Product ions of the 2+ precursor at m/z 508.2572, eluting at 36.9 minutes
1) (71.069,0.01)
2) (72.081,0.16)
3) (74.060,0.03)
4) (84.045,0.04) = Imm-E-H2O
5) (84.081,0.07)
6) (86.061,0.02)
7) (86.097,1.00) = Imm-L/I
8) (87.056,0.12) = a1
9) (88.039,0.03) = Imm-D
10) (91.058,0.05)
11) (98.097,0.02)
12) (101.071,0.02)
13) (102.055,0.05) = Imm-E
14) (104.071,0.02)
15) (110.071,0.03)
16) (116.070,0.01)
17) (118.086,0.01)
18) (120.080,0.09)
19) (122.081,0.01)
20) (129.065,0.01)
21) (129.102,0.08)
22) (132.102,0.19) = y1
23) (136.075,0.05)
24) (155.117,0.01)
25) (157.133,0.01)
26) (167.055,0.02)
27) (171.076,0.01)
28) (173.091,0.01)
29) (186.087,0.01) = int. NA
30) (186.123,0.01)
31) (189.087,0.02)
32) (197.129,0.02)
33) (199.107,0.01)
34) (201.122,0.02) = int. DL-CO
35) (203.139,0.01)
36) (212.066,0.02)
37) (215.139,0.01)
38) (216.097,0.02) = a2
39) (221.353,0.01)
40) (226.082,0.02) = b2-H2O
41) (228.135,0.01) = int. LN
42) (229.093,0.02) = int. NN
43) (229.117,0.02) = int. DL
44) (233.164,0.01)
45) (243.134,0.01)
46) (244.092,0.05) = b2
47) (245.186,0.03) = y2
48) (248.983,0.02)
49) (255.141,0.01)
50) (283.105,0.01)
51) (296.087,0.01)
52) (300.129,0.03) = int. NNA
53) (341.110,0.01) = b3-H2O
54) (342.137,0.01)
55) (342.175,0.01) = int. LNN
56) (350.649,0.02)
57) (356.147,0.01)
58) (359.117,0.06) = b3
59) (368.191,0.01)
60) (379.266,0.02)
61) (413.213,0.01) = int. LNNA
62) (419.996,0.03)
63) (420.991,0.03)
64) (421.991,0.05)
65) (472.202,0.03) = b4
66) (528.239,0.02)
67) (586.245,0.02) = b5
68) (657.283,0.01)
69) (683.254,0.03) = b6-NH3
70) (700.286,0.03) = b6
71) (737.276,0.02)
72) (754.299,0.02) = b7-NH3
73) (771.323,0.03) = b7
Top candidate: NEDLNNAIL
Conf.: 0.99
Mods: none
Error: +1.6 ppm
Bonds covered: 7 of 8
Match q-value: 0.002
Source protein: TOM1-like protein 1 (TOM1L1, O75674)
Taxon: Homo sapiens
Observed mass: 1014.500 Da
Residues the ladder does not order: N1-E2

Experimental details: The sample was taken from Homo sapiens. Conditions of this sample: material: kidney tumour tissue; clinical group: renal cell carcinoma; extract: HLA class I immunopeptides (W6/32 immunoprecipitation); fraction: 3. Digestion enzyme: none used. The peptides were measured on Q Exactive HF.